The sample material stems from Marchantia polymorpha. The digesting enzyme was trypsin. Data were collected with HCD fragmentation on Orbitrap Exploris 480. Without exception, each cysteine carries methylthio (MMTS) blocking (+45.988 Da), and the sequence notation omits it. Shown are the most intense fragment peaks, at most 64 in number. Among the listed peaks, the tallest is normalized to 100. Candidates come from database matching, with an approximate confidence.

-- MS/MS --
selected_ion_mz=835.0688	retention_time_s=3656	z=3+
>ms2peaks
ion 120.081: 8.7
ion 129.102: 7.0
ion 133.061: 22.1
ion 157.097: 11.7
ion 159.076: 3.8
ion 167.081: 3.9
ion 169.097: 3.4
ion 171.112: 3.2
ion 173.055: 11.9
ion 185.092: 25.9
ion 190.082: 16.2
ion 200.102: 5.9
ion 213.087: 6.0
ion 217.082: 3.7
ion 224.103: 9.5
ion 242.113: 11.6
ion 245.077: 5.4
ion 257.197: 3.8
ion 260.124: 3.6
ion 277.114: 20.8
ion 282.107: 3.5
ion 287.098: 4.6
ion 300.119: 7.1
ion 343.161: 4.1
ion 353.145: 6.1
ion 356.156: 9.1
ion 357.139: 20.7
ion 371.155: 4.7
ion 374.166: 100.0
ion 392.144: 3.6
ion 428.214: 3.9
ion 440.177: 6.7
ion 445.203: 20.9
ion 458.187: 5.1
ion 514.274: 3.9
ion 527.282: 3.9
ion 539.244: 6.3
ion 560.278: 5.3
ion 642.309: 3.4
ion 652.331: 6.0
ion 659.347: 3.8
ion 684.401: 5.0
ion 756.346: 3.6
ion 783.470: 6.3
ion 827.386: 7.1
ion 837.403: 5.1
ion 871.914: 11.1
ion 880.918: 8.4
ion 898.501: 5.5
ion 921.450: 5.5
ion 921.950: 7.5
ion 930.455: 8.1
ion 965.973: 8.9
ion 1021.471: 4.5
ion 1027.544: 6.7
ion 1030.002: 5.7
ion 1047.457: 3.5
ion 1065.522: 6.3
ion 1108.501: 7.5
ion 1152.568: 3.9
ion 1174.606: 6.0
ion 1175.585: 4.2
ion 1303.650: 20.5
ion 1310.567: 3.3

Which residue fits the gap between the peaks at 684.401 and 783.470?
gap=99.069; residue=valine (V); residue mass=99.068

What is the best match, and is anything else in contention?
KKPTSAAVDEFEPDSASVAQAPSGN
Confidence: near certain

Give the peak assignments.
133.061 y1+ +N, 190.082 y2+ +G, 277.114 y3+ +S, 374.166 y4+ +P, 445.203 y5+ +A, 257.197 b2+ +KK, 129.102 b2++, 684.401 b7+, 783.470 b8+ +V, 898.501 b9+ +D, 1027.544 b10+ +E, 514.274 b10++, 1174.606 b11+ +F, 1303.650 b12+ +E, 652.331 b12++, 837.403 b16++, 880.918 b17++ +S, 930.455 b18++ +V, 965.973 b19++ +A, 1030.002 b20++ +Q, 1065.522 b21++ +A, 173.055 y2-NH3+, 356.156 y4-H2O+, 357.139 y4-NH3+, 871.914 b17-H2O++, 921.450 b18-H2O++, 157.097 internal PS-CO, 159.076 internal SA, 167.081 internal PS-H2O, 169.097 internal AP, 171.112 internal AV, 185.092 internal PS, 200.102 internal AQ, 213.087 internal PD, 217.082 internal DE-CO, 224.103 internal PSG-H2O, 242.113 internal PSG, 245.077 internal DE, 260.124 internal TSA, 282.107 internal PDS-H2O, 300.119 internal PDS, 371.155 internal PDSA, 392.144 internal DEF, 428.214 internal PTSAA, 458.187 internal PDSAS, 527.282 internal PTSAAV, 120.081 Imm-F, 921.950 b18-H2O++ isotope